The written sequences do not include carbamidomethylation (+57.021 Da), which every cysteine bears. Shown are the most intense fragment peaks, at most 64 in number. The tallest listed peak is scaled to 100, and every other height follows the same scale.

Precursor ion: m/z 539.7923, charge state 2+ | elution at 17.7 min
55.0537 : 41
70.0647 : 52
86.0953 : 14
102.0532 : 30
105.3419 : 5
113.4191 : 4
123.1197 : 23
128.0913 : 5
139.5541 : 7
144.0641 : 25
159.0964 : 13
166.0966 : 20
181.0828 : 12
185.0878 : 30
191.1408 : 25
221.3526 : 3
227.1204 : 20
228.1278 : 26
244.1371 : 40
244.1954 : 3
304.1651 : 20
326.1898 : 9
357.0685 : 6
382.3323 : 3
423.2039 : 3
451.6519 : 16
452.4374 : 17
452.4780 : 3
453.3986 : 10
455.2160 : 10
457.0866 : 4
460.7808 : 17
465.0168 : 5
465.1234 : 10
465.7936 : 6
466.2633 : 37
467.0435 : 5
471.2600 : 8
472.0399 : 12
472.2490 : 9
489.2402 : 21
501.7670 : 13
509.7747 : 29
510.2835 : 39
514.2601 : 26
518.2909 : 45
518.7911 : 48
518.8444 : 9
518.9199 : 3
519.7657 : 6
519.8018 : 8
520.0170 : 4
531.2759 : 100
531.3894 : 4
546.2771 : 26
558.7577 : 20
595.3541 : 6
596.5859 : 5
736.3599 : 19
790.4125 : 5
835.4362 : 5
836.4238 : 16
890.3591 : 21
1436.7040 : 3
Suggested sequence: SRVEK[+43.0058]FNR [very low, 30%]
Marked peaks:
55.0537 : 41 [unassigned]
70.0647 : 52 [unassigned]
86.0953 : 14 [unassigned]
102.0532 : 30 [immonium E]
105.3419 : 5 [unassigned]
113.4191 : 4 [unassigned]
123.1197 : 23 [unassigned]
128.0913 : 5 [unassigned]
139.5541 : 7 [unassigned]
144.0641 : 25 [unassigned]
159.0964 : 13 [unassigned]
166.0966 : 20 [unassigned]
181.0828 : 12 [unassigned]
185.0878 : 30 [unassigned]
191.1408 : 25 [unassigned]
221.3526 : 3 [unassigned]
227.1204 : 20 [unassigned]
228.1278 : 26 [unassigned]
244.1371 : 40 [b2]
244.1954 : 3 [unassigned]
304.1651 : 20 [y4++]
326.1898 : 9 [unassigned]
357.0685 : 6 [unassigned]
382.3323 : 3 [unassigned]
423.2039 : 3 [unassigned]
451.6519 : 16 [unassigned]
452.4374 : 17 [unassigned]
452.4780 : 3 [unassigned]
453.3986 : 10 [unassigned]
455.2160 : 10 [b4-NH3]
457.0866 : 4 [unassigned]
460.7808 : 17 [unassigned]
465.0168 : 5 [unassigned]
465.1234 : 10 [unassigned]
465.7936 : 6 [unassigned]
466.2633 : 37 [unassigned]
467.0435 : 5 [unassigned]
471.2600 : 8 [unassigned]
472.0399 : 12 [unassigned]
472.2490 : 9 [b4]
489.2402 : 21 [unassigned]
501.7670 : 13 [unassigned]
509.7747 : 29 [unassigned]
510.2835 : 39 [unassigned]
514.2601 : 26 [unassigned]
518.2909 : 45 [unassigned]
518.7911 : 48 [unassigned]
518.8444 : 9 [unassigned]
518.9199 : 3 [unassigned]
519.7657 : 6 [unassigned]
519.8018 : 8 [unassigned]
520.0170 : 4 [unassigned]
531.2759 : 100 [p-NH3++]
531.3894 : 4 [unassigned]
546.2771 : 26 [unassigned]
558.7577 : 20 [unassigned]
595.3541 : 6 [unassigned]
596.5859 : 5 [unassigned]
736.3599 : 19 [y5]
790.4125 : 5 [b6]
835.4362 : 5 [y6]
836.4238 : 16 [unassigned]
890.3591 : 21 [unassigned]
1436.7040 : 3 [unassigned]

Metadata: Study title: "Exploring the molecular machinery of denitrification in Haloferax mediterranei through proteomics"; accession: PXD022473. In terms of species, the sample is from Haloferax mediterranei ATCC 33500. Sample conditions: strain: R-4 (ATCC 33500); material: membrane fraction (detergent micelles); genotype: wild type; treatment: anaerobic with 50 mM nitrate (denitrifying); time: 6 days anaerobic incubation; medium: 20% salt water with 0.5% yeast extract; extract: Triton X-100 solubilised membrane proteins; method: reversed-phase peptide LC, positive ESI QTOF, Auto MS/MS. Proteins were digested with trypsin. Fragmentation method: CID.